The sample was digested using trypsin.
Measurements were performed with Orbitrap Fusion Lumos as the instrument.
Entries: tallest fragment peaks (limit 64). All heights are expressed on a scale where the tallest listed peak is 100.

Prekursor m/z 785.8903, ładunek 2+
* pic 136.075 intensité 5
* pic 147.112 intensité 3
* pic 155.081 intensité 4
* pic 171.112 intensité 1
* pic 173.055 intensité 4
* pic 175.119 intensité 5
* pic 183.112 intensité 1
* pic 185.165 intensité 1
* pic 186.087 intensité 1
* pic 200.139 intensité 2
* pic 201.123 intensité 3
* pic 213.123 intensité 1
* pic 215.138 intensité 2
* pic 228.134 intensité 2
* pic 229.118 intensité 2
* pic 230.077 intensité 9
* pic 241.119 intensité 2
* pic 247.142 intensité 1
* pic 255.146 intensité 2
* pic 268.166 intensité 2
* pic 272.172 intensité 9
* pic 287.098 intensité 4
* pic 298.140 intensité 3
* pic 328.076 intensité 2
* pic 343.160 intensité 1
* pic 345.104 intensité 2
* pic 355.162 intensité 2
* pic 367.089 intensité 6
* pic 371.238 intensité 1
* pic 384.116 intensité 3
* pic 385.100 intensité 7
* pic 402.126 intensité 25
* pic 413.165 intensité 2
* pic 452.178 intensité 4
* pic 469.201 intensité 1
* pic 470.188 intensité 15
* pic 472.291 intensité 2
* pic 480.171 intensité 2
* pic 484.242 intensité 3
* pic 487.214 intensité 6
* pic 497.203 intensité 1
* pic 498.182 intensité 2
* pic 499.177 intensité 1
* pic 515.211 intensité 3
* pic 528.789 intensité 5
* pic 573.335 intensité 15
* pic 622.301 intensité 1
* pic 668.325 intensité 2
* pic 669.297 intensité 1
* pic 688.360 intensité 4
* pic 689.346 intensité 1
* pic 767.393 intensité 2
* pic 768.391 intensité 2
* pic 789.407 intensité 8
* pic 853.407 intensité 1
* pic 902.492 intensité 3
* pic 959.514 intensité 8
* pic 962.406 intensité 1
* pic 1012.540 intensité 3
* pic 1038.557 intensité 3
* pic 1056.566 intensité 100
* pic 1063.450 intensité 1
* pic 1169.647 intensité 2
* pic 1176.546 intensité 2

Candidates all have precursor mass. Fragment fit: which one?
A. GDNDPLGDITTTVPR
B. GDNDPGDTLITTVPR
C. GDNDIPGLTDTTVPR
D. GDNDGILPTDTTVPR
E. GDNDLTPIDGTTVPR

Answer: C, GDNDIPGLTDTTVPR.

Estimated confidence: 0.99
Assignments: 175.12: y1, 272.17: y2, 371.24: y3, 472.29: y4, 573.34: y5, 688.36: y6, 789.41: y7, 902.49: y8, 959.51: y9, 1056.57: y10, 528.79: y10^2, 1169.65: y11, 173.06: b2, 287.10: b3, 402.13: b4, 515.21: b5, 255.15: y2-NH3, 1038.56: y10-H2O, 384.12: b4-H2O, 385.10: b4-NH3, 497.20: b5-H2O, 498.18: b5-NH3, 487.21: a5, 155.08: int(PG), 171.11: int(GL), 183.11: int(TV-H2O), 201.12: int(TV), 215.14: int(LT), 229.12: int(DI), 230.08: int(DN), 268.17: int(IPG), 343.16: int(NDI), 345.10: int(DND), 484.24: int(PGLTD)